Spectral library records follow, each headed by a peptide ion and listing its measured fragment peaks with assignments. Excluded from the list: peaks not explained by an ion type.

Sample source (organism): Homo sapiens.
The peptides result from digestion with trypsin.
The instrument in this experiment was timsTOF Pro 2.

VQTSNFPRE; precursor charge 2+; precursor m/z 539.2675
Masse 530.264, Int. 205 <b5>;
Masse 660.308, Int. 113 <b6-NH3>;
Masse 662.326, Int. 268 <y5>;
Masse 677.323, Int. 114 <b6>;
Masse 749.345, Int. 419 <y6>;
Masse 850.406, Int. 999 <y7>
Conf.: high, 98%

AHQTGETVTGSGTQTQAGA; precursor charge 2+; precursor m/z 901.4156
Masse 575.282, Int. 57 <y6>;
Masse 624.286, Int. 47 <b6>;
Masse 697.326, Int. 35 <a7>;
Masse 708.278, Int. 43 <b7-NH3>;
Masse 725.315, Int. 66 <b7>;
Masse 728.828, Int. 98 <b15++>;
Masse 806.370, Int. 139 <b8-H2O>;
Masse 824.378, Int. 92 <b8>;
Masse 857.393, Int. 103 <y18-NH3++>;
Masse 859.384, Int. 36 <y10-H2O>;
Masse 877.394, Int. 112 <y10>;
Masse 925.434, Int. 167 <b9>;
Masse 961.415, Int. 36 <y11-NH3>;
Masse 978.458, Int. 117 <y11>;
Masse 982.444, Int. 48 <b10>;
Masse 1355.623, Int. 67 <b14>;
Masse 1438.658, Int. 57 <b15-H2O>;
Masse 1566.695, Int. 247 <b16-H2O>;
Masse 1584.735, Int. 196 <b16>;
Masse 1638.746, Int. 90 <b17-NH3>;
Masse 1655.738, Int. 403 <b17>;
Masse 1695.781, Int. 36 <b18-NH3>;
Masse 1801.814, Int. 999 <precursor>
Conf.: high, 99%